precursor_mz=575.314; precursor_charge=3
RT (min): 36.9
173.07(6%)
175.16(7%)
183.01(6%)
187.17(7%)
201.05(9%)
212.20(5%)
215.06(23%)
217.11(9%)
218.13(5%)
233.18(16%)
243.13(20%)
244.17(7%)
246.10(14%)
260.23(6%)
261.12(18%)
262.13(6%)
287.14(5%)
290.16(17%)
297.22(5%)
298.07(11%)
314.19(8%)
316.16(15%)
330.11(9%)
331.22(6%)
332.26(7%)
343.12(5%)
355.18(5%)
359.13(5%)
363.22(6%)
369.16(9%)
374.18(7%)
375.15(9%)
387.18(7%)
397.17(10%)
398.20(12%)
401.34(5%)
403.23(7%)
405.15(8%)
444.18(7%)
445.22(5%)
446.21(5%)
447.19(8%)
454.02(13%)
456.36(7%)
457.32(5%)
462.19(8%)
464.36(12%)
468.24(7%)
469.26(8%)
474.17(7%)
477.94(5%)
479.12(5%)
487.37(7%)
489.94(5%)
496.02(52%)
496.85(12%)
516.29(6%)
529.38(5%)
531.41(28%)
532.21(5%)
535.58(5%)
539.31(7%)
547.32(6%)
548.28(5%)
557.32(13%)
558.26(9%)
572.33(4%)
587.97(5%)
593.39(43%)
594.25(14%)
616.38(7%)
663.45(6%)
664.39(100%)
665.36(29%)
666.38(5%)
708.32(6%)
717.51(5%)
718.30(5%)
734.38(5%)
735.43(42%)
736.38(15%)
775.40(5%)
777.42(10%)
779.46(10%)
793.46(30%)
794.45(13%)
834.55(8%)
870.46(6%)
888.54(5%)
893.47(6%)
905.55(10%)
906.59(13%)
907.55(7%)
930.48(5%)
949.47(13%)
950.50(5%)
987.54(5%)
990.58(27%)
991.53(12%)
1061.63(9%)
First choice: AAFIFIAPNADPAIHR
Match probability: 99%
Calculated mass: 1722.9206 Da
Intensity explained: 26%
Bond coverage: 10 of 15
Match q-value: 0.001
Observed mass: 1722.920 Da
Residues the ladder does not order: A1-F3, P12-H15
Peaks accounted for: 175.16 -> y1, 593.39 -> y5, 708.32 -> y6, 779.46 -> y7, 893.47 -> y8, 447.19 -> y8²⁺, 990.58 -> y9, 496.02 -> y9²⁺, 1061.63 -> y10, 531.41 -> y10²⁺, 587.97 -> y11²⁺, 290.16 -> b3, 403.23 -> b4, 663.45 -> b6, 734.38 -> b7, 464.36 -> b9-H2O²⁺, 557.32 -> b11-H2O²⁺, 594.25 -> y5 M+1, 991.53 -> y9 M+1

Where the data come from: The sample: organism: enrichment culture (Acetobacterium wieringae and Comamonas sp.); material: cells; medium: H2/bicarbonate minimal medium; treatment: no isoprene; time: 10 days. Digestion of the proteins employed trypsin. Setup: Orbitrap Fusion Lumos, HCD. The fragment scans are low resolution (about ±0.5 m/z).